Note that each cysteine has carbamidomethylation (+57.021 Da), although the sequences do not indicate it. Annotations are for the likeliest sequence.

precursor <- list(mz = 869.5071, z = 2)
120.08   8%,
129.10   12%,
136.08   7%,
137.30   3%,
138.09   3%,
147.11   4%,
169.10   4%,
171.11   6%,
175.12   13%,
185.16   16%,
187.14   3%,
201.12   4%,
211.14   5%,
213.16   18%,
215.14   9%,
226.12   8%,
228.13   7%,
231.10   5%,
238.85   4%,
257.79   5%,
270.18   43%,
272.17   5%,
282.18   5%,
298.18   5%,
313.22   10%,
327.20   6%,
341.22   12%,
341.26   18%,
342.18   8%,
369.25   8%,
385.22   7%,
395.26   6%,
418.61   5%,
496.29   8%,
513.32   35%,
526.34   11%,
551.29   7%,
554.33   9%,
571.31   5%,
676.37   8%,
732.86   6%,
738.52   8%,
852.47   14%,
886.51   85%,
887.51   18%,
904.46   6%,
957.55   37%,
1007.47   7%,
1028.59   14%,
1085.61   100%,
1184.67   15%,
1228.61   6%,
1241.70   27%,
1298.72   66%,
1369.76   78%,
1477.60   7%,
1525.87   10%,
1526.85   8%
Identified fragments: 175.12 [y1]; 513.32 [y4]; 676.37 [y5]; 886.51 [y7]; 957.55 [y8]; 1028.59 [y9]; 1085.61 [y10]; 1184.67 [y11]; 1241.70 [y12]; 1298.72 [y13]; 1369.76 [y14]; 213.16 [b2]; 270.18 [b3]; 369.25 [b4]; 554.33 [b7]; 496.29 [y4-NH3]; 185.16 [a2]; 341.26 [a4]; 526.34 [a7]; 169.10 [AP internal]; 171.11 [LG internal]; 211.14 [PL internal]; 226.12 [PQ internal]; 228.13 [GVA internal]; 282.18 [APL internal]; 341.22 [LGVA internal]; 136.08 [immonium Y]
Peptide: VLGVAGGVGAAPLYPQLR
How sure: 0.99
Modified residues: none
Chemical formula: C80H132N22O21
Precursor mass error: +3.4 ppm
Matched intensity: 76%
Source protein: Oxidoreductase NAD-binding domain protein (ANACAC_02626, B0MGB6)
Protein positions: 85-102

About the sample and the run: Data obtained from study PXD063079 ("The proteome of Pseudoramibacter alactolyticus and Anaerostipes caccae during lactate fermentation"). Organisms in this study: Anaerostipes caccae and Pseudoramibacter alactolyticus. Sample conditions: material: cells; time: mid-exponential phase. Proteins were subjected to digestion with trypsin. How were the spectra acquired? On Q Exactive, using HCD.